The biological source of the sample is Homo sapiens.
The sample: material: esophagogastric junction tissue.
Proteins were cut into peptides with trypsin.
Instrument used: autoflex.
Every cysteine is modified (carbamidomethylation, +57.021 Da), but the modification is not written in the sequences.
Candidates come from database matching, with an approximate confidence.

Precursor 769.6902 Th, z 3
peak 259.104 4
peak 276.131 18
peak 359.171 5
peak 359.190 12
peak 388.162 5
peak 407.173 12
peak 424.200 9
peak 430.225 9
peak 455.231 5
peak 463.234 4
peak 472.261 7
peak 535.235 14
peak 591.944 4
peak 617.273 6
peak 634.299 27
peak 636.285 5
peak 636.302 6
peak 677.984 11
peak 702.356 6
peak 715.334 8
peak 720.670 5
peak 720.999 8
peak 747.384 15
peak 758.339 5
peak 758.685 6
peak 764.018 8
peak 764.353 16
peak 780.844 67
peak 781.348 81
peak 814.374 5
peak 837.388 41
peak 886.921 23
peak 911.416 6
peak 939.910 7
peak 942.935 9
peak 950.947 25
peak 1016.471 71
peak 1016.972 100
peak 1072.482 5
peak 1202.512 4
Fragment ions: y3 +PDK = 359.190, y4 +A = 430.225, y14^2 = 780.844, y15^2 +L = 837.388, y16^2 +V = 886.921, y17^2 +Q = 950.947, y18^2 +M = 1016.471, y18^3 = 677.984, y19^3 +Q = 720.670, b2 +FQ = 276.131, b3 +M = 407.173, b4 +Q = 535.235, b5 +V = 634.299, b6 +L = 747.384, b2-NH3 = 259.104, b5-NH3 = 617.273, precursor-NH3^3 = 764.018, internal MQV = 359.171, internal QMQ = 388.162, y19^3+i = 720.999, precursor-NH3^3+i = 764.353, y14^2+i = 781.348, y18^2+i = 1016.972
Top candidate: FQMQVLPQCGHAVHEDAPDK
Probability correct: 90%
Lower-ranked matches: n/a
Theoretical neutral mass: 2306.0572 Da; Bonds covered: 8 of 19; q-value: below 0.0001; Protein: Protein phosphatase methylesterase 1 (PPME1, Q9Y570); Protein's organism: Homo sapiens; Measured neutral mass: 2306.049 Da